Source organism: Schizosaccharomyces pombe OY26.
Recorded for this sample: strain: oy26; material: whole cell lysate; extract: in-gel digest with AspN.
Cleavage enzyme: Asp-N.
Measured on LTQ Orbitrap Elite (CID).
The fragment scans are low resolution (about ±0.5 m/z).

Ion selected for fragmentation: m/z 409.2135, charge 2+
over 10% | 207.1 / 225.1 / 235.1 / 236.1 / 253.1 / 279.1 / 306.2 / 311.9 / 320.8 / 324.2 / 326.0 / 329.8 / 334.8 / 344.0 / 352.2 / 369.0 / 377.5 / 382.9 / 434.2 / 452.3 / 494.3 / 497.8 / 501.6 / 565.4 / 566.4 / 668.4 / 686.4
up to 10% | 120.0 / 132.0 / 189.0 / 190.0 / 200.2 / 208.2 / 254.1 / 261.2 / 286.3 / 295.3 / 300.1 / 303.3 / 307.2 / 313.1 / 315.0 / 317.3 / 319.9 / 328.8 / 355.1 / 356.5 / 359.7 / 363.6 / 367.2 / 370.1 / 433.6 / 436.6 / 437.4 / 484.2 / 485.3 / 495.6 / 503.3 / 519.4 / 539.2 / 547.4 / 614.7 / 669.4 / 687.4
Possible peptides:
1. DHAKSFL [99%]
Mods: none | Elemental formula: C37H56N10O11 | Theoretical neutral mass: 816.4130 Da | Precursor error: -0.7 ppm | Bond coverage: 5 of 6 | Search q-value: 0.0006 | Protein match: Bifunctional purine biosynthetic protein ADE1 (ade1, P20772) | Position in protein: 135-141 | Protein's organism: Schizosaccharomyces pombe
Matched peaks: y_1 (132.0), y_2 (279.1), y_4 (494.3), y_5 (565.4), b_2 (253.1), b_3 (324.2), b_4 (452.3), b_5 (539.2), b_6 (686.4), b_6^2 (344.0), y_2-18 (261.2), y_5-18 (547.4), b_2-18 (235.1), b_3-18 (306.2), b_4-18 (434.2), b_6-18 (668.4), a_2 (225.1), F immonium (120.0), y_5 isotope (566.4), b_6 isotope (687.4)